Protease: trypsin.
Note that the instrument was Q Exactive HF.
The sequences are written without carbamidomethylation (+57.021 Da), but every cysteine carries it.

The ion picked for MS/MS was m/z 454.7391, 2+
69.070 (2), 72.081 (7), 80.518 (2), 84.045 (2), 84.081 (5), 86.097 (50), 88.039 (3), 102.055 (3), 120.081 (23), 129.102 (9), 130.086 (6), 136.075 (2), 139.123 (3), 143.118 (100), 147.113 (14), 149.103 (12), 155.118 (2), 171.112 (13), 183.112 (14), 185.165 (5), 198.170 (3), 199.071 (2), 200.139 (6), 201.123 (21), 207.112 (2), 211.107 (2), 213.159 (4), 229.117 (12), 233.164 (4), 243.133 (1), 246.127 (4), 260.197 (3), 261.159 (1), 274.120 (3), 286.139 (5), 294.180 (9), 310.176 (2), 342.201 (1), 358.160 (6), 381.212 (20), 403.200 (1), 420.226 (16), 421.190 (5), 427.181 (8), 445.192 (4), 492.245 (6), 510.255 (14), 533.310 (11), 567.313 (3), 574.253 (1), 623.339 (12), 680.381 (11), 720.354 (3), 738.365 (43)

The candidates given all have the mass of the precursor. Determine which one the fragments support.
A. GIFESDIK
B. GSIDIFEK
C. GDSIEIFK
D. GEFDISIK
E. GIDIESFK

Select E (GIDIESFK).

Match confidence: secure
Peak annotations:
| m/z | ion |
|---|---|
| 143.118 | a(2) |
| 86.097 | L/I immonium |
| 738.365 | y(6) |
| 120.081 | F immonium |
| 201.123 | ID-CO internal |
| 381.212 | y(3) |
| 147.113 | y(1) |
| 510.255 | y(4) |
| 171.112 | b(2) |
| 229.117 | ID internal |
| 623.339 | y(5) |
| 294.180 | y(2) |
| 129.102 | y(1)-H2O |
| 492.245 | y(4)-H2O |
| 130.086 | y(1)-NH3 |
| 358.160 | DIE internal |
| 84.081 | K-NH3 immonium |
| 286.139 | b(3) |
| 445.192 | DIES internal |
| 720.354 | y(6)-H2O |
| 102.055 | E immonium |
| 88.039 | D immonium |
| 84.045 | E-H2O immonium |
| 342.201 | IDI internal |
| 243.133 | IE internal |